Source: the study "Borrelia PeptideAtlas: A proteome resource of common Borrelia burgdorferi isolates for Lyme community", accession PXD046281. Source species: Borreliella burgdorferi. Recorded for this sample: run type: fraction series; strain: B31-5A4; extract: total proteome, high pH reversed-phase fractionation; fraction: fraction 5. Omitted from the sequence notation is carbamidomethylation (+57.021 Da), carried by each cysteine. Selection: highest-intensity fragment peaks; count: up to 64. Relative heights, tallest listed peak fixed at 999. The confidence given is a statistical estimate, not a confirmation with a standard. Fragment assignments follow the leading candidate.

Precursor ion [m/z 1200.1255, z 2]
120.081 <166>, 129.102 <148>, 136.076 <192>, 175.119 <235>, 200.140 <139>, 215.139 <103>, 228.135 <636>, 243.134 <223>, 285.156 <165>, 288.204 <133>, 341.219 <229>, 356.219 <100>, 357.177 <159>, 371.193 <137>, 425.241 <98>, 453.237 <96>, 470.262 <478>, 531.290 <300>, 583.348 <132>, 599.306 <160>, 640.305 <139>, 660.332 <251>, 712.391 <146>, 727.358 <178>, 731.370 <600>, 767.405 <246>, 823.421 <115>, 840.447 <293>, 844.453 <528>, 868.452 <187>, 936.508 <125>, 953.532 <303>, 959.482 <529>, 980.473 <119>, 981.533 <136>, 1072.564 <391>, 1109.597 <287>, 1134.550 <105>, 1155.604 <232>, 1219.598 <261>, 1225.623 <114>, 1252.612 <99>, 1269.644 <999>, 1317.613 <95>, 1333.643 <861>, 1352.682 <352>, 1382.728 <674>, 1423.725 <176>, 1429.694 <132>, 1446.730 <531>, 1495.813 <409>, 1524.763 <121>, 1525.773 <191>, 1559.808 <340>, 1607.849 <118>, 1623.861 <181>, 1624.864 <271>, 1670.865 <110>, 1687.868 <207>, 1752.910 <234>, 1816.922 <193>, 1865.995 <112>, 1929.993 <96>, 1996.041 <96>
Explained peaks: 175.119: y1 +R, 288.204: y2 +I, 531.290: y4 +NE, 660.332: y5 +E, 731.370: y6 +A, 844.453: y7 +I, 959.482: y8 +D, 1072.564: y9 +I, 1219.598: y10 +M(+15.99), 1333.643: y11 +N, 1446.730: y12 +I, 1559.808: y13 +L, 1687.868: y14 +Q, 1816.922: y15 +E, 1929.993: y16 +L, 228.135: b2 +IN, 341.219: b3 +I, 470.262: b4 +E, 583.348: b5 +L, 712.391: b6 +E, 840.447: b7 +Q, 953.532: b8 +L, 1155.604: y10-CH4SO, 1269.644: y11-CH4SO, 1382.728: y12-CH4SO, 1429.694: y12-NH3, 1495.813: y13-CH4SO, 1623.861: y14-CH4SO, 1752.910: y15-CH4SO, 1865.995: y16-CH4SO, 453.237: b4-NH3, 823.421: b7-NH3, 936.508: b8-NH3, 200.140: a2, 215.139: internal IE-CO, 243.134: internal IE, 356.219: internal IEL, 357.177: internal NIE, 371.193: internal LEQ, 1624.864: y14-CH4SO M+1
Candidates, best first:
* INIELEQLINM(+15.99)IDIAENEIR (0.99)
Mods: oxidation on M11
Chemical formula: C103H175N27O36S
Precursor error: -2.1 ppm
Cleavages seen: 17 of 19
Neutral mass: 2398.236 Da
Order not fixed by the main ion series: I1-N2, N17-E18